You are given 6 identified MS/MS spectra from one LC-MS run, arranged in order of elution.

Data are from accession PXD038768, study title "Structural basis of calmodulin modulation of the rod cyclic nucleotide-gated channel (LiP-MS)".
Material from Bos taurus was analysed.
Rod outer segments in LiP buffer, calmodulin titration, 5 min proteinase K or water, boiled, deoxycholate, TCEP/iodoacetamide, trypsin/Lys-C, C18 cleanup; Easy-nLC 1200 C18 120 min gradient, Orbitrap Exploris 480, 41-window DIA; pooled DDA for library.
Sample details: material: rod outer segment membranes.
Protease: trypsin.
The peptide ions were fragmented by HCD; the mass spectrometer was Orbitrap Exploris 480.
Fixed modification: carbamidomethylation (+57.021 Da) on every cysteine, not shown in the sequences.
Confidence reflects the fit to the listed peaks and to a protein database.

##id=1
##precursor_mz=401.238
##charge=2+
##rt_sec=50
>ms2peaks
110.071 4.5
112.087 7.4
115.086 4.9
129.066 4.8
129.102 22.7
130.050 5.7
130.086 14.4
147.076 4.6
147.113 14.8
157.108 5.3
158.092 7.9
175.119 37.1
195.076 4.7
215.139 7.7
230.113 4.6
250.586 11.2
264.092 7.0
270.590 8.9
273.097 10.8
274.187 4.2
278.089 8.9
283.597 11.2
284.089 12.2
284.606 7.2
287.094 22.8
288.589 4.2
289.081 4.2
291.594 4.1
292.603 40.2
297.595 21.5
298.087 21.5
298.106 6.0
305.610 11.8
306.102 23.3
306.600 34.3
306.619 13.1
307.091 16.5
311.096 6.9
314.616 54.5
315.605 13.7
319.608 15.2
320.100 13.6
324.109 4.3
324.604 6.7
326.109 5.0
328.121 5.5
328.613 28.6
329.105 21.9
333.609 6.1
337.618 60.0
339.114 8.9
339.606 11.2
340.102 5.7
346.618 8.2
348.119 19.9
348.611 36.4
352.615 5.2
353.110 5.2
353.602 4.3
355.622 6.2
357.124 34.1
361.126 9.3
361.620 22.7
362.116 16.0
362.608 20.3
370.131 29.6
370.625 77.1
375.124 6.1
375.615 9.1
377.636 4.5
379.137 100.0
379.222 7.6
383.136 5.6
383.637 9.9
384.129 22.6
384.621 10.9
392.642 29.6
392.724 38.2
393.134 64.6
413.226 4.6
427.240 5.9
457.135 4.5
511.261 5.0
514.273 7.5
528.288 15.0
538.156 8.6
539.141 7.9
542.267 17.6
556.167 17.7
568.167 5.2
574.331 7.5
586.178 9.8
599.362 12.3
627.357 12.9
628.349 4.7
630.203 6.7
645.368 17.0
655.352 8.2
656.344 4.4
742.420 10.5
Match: RAAQTVR (0.90)
Ions assigned: {"imm R-NH3": 112.087, "y1-H2O": 157.108, "y1-NH3": 158.092, "y1": 175.119, "y2": 274.187, "precursor-NH3++": 392.724, "b4": 427.240, "b5-NH3": 511.261, "b5": 528.288, "y5": 574.331, "a6": 599.362, "b6": 627.357, "y6": 645.368}

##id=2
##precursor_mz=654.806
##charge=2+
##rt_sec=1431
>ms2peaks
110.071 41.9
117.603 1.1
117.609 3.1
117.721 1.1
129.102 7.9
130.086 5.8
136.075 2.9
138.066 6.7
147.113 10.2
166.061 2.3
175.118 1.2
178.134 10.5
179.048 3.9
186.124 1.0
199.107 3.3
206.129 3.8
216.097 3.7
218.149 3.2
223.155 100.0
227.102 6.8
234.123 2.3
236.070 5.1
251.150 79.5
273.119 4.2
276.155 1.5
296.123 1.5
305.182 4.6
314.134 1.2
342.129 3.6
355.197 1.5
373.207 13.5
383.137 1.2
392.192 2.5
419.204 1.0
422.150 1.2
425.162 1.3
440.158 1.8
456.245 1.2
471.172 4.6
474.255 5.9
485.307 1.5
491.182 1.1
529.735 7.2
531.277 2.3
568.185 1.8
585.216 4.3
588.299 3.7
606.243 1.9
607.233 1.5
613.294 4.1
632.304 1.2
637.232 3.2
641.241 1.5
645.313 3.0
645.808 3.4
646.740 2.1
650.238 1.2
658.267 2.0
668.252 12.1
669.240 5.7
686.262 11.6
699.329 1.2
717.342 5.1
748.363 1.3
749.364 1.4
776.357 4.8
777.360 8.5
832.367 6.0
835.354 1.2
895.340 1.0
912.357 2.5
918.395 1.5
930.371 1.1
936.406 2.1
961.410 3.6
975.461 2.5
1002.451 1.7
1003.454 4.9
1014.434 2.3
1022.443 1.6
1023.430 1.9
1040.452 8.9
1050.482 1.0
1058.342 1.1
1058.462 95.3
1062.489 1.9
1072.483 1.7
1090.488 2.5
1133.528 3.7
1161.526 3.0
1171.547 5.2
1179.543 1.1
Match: HLPEDENTPEK (0.99)
Ions assigned: {"imm H": 110.071, "y1-H2O": 129.102, "y1-NH3": 130.086, "y1": 147.113, "int(TP)": 199.107, "int(NT)": 216.097, "a2": 223.155, "int(PE)": 227.102, "b2": 251.150, "y2": 276.155, "int(PED)": 342.129, "y3-H2O": 355.197, "y3": 373.207, "y4-H2O": 456.245, "int(PEDE)": 471.172, "y4": 474.255, "y9++": 529.735, "int(PEDEN)": 585.216, "y5": 588.299, "int(PEDENT)": 686.262, "y6-H2O": 699.329, "y6": 717.342, "y7": 832.367, "b7": 835.354, "b8-H2O": 918.395, "b8": 936.406, "y8": 961.410, "y9-H2O": 1040.452, "y9": 1058.462, "y10": 1171.547}

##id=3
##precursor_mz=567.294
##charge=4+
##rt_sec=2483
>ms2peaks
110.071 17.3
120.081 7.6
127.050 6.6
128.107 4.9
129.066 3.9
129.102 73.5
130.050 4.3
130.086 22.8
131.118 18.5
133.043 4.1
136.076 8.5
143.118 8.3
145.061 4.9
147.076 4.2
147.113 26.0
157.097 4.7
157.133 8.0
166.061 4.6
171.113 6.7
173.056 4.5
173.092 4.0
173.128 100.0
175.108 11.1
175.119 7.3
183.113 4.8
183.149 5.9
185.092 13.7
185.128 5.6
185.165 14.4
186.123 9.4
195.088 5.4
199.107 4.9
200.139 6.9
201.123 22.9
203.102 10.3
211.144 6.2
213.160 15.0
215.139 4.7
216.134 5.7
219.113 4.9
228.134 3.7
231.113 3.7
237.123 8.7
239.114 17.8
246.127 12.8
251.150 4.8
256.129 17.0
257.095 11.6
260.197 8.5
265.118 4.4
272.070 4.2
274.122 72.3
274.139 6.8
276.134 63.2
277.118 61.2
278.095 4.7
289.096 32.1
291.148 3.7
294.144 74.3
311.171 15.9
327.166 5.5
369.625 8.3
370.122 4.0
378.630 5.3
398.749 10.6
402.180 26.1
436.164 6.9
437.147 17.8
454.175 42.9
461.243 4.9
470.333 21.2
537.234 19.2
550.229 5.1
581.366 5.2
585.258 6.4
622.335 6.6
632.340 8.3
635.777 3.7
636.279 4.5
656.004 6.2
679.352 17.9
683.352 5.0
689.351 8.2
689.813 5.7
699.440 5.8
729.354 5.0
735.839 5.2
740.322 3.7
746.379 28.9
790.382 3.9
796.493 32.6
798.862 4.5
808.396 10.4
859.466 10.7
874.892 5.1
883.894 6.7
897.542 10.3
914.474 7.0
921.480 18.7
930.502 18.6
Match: SITHKDEEEDGKTPTQPLLK (0.90)
Ions assigned: {"imm H": 110.071, "y1-H2O": 129.102, "y1-NH3": 130.086, "y1": 147.113, "a2": 173.128, "b2-H2O": 183.113, "b2": 201.123, "y2": 260.197, "int(PTQ)": 327.166, "y7++": 398.749, "y4": 470.333, "y5-NH3": 581.366, "y18+++": 689.351, "y6": 699.440, "b13++": 735.839, "y7": 796.493, "y8": 897.542, "y16++": 914.474}

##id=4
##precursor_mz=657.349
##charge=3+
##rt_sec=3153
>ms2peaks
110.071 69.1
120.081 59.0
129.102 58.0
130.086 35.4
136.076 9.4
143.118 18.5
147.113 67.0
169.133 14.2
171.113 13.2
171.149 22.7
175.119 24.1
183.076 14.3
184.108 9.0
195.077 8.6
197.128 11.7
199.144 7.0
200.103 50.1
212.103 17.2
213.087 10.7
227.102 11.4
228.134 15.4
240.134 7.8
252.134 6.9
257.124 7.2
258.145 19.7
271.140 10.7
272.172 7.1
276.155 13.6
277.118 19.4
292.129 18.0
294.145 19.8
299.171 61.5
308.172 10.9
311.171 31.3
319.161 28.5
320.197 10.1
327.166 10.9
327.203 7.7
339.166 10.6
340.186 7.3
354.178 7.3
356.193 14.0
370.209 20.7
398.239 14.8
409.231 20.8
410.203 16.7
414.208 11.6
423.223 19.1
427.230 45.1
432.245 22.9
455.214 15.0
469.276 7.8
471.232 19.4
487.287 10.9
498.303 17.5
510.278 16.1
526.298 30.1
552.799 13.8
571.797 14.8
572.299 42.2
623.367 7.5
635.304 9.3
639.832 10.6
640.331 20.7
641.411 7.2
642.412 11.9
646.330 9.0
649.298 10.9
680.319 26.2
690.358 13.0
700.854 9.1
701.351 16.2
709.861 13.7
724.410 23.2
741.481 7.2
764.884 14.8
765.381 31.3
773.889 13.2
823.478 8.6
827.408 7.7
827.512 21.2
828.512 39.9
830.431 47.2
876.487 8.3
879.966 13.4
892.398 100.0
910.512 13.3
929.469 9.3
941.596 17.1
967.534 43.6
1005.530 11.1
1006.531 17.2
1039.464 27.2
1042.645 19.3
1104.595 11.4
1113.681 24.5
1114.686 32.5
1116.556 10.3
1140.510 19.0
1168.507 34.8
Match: NPVLQQDAHGSVTITPHR (0.90)
Ions assigned: {"imm H": 110.071, "y1": 175.119, "a2": 184.108, "b2-NH3": 195.077, "b2": 212.103, "b3-NH3": 294.145, "b3": 311.171, "int(LQQ)": 370.209, "y3": 409.231, "int(VLQQ)": 469.276, "y4": 510.278, "y10++": 552.799, "y5": 623.367, "y13-H2O++": 700.854, "y13-NH3++": 701.351, "y13++": 709.861, "y6": 724.410, "y14-H2O++": 764.884, "y14-NH3++": 765.381, "y14++": 773.889, "y7": 823.478, "y15++": 830.431, "y16++": 879.966, "y8": 910.512, "y9": 967.534, "y10": 1104.595}

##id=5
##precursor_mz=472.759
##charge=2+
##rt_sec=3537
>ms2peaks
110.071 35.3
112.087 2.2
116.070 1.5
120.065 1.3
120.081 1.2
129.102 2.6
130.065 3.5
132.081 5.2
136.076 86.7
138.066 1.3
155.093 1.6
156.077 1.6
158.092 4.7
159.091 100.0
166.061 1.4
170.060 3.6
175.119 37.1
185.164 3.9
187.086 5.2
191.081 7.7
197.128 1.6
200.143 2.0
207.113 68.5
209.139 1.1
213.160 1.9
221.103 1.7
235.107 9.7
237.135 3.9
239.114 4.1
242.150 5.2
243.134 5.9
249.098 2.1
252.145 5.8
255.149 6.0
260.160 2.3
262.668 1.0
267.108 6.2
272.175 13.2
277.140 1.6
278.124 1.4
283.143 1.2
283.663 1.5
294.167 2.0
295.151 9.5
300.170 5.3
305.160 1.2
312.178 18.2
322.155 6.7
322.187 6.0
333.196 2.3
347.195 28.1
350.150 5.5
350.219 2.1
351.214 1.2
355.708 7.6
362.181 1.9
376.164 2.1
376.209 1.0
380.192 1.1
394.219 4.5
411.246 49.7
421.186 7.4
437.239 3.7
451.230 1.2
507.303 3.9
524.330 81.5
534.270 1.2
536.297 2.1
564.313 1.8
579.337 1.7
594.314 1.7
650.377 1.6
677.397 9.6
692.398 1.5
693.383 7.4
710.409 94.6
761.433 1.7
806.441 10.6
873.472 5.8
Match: AYWLVHR (0.99)
Ions assigned: {"imm H": 110.071, "imm R-NH3": 112.087, "imm Y": 136.076, "y1-NH3": 158.092, "imm W": 159.091, "y1": 175.119, "int(LV-CO)": 185.164, "a2": 207.113, "int(VH-CO)": 209.139, "int(LV)": 213.160, "b2": 235.107, "int(VH)": 237.135, "y4++": 262.668, "int(WL-CO)": 272.175, "y2-H2O": 294.167, "y2-NH3": 295.151, "int(WL)": 300.170, "y2": 312.178, "int(YW-CO)": 322.155, "y5-NH3++": 347.195, "int(YW)": 350.150, "int(LVH)": 350.219, "y5++": 355.708, "y3-NH3": 394.219, "y3": 411.246, "b3": 421.186, "y6++": 437.239, "y4-NH3": 507.303, "y4": 524.330, "b4": 534.270, "int(WLVH)": 536.297, "y5-NH3": 693.383, "y5": 710.409, "y6": 873.472}

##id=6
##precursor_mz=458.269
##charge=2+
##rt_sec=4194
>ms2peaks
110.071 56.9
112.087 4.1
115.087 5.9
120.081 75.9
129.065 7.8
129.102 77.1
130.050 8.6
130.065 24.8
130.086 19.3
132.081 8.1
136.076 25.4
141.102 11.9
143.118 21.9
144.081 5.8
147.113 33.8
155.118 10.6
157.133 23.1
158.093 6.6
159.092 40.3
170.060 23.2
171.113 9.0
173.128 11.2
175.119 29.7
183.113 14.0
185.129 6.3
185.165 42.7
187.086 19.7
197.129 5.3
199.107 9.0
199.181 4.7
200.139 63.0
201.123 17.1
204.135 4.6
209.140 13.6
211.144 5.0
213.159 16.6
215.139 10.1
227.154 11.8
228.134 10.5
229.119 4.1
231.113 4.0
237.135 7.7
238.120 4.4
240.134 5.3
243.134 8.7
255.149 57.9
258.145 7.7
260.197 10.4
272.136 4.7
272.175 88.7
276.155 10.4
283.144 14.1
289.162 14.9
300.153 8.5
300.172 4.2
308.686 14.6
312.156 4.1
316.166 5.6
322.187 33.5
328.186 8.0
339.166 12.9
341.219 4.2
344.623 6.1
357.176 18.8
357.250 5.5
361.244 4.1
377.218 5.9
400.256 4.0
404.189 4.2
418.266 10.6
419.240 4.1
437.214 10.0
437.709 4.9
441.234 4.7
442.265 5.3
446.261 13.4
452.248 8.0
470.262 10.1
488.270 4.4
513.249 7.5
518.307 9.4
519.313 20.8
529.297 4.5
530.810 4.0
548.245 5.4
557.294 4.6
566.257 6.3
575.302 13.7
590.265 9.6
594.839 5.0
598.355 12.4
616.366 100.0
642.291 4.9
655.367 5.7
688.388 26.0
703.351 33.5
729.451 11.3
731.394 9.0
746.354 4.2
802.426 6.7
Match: WLPTGTLK (0.99)
Ions assigned: {"y1-H2O": 129.102, "y1-NH3": 130.086, "y1": 147.113, "imm W": 159.092, "y4-NH3++": 201.123, "y2": 260.197, "a2": 272.175, "b2": 300.172, "y6++": 308.686, "int(PTGT)": 357.176, "y3": 361.244, "y4-H2O": 400.256, "y4": 418.266, "int(PTGTL)": 470.262, "y5": 519.313, "y6-H2O": 598.355, "y6": 616.366, "y7": 729.451}